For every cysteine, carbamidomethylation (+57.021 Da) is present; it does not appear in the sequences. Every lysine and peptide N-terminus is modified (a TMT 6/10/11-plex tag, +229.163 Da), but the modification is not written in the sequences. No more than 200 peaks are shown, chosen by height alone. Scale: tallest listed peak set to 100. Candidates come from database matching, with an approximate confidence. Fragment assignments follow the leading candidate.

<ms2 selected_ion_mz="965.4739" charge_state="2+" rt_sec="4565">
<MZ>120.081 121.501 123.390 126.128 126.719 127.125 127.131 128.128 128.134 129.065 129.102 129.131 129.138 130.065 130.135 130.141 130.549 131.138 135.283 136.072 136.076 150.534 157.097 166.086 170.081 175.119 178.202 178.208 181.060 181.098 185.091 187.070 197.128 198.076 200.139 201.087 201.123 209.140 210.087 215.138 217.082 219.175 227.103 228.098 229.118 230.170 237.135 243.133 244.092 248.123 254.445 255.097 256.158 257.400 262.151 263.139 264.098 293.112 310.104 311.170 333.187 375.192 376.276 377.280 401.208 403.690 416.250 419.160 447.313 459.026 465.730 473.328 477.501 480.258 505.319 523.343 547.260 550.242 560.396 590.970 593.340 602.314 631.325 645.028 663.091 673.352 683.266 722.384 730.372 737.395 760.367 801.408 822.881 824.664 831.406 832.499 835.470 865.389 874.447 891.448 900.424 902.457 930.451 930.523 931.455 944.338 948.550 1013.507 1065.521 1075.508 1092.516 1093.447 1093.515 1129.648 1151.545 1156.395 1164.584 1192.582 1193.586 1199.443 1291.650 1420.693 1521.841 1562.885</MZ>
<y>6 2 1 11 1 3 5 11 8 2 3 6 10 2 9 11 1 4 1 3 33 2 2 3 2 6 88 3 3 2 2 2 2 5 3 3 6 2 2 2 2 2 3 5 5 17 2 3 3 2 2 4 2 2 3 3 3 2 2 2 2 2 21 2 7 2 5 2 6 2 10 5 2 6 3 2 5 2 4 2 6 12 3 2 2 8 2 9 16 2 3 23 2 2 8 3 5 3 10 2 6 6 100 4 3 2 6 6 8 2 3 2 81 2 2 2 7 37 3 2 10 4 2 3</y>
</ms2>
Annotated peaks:
y1 166.086
b1 416.250
b3 602.314
b4 673.352
b5 730.372
b6 801.408
b7 930.451
b8 1093.515
b9 1192.582
b10 1291.650
b11 1420.693
b8-H2O 1075.508
a7 902.457
a8 1065.521
a9 1164.584
AG internal 129.065
GV-CO internal 129.102
GV internal 157.097
GE internal 187.070
EA internal 201.087
VE-CO internal 201.123
ES internal 217.082
VE internal 229.118
YV internal 263.139
EY internal 293.112
Imm-F 120.081
Imm-Y 136.076
cleaved tag 230.170
tag reporter 126.128
tag reporter 127.125
tag reporter 127.131
tag reporter 128.128
tag reporter 128.134
tag reporter 129.131
tag reporter 129.138
tag reporter 130.135
tag reporter 130.141
tag reporter 131.138
b7 isotope 931.455
b9 isotope 1193.586
Putative peptide: WGEAGAEYVVESTGVF (almost certain, 99%)
Elemental formula: C86[13C]4H129N18[15N]O28; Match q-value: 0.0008; Measured neutral mass: 1928.933 Da; Termini: one end was not made by the enzyme

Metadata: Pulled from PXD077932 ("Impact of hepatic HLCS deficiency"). The origin of the sample is Mus musculus. Conditions of this sample: run type: fraction series; material: liver; genotype: Hlcs floxed; time: 24 h fasted; tmt mix: eGFP-injected control and iCre-injected Hlcs liver knockout; fraction: 14. Peptides were generated by digestion with trypsin. Peptides were fragmented with HCD and the spectra were recorded on Orbitrap Fusion Lumos.